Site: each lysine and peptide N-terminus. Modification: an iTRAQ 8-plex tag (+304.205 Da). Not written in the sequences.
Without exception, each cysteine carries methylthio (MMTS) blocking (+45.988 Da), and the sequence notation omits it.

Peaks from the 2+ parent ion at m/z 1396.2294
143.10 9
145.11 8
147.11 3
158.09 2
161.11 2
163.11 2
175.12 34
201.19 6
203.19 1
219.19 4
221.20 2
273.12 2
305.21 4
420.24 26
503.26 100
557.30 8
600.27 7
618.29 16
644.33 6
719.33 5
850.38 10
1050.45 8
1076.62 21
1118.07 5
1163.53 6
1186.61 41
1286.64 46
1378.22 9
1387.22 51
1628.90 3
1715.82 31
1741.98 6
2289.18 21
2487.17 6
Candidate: DHSKPVQEVIAEMTDGGVDR (99%)
Mods: only the fixed ones | Molecular formula: C104[13C]14H195N33[15N]2O40S | Calculated monoisotopic mass: 2790.4432 Da | Mass error: +0.4 ppm | Matched intensity: 81% | Bonds covered: 11 of 19 | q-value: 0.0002 | Protein: Alcohol dehydrogenase 1 (Lalb_Chr23g0271341, A0A6A4NIT5) | Measured neutral mass: 2790.444 Da | Order not shown by the fragments: P5-V9, A11-E12, G16-D19
Annotated peaks:
  175.12 y1 +R
  503.26 y5
  618.29 y6 +D
  719.33 y7 +T
  850.38 y8 +M
  1050.45 y10 +AE
  1163.53 y11 +I
  1715.82 y16
  1118.07 y18++ +SK
  1186.61 y19++ +H
  420.24 b1 +D
  557.30 b2 +H
  644.33 b3 +S
  1076.62 b4 +K
  1628.90 b9
  1741.98 b10 +I
  2289.18 b15
  158.09 y1-NH3
  273.12 y2-NH3
  600.27 y6-H2O
  1387.22 precursor-H2O++
  305.21 cleaved tag

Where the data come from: Organisms in this study: Lupinus albus and Lupinus mutabilis. The peptides result from digestion with trypsin. Source instrument: Q Exactive.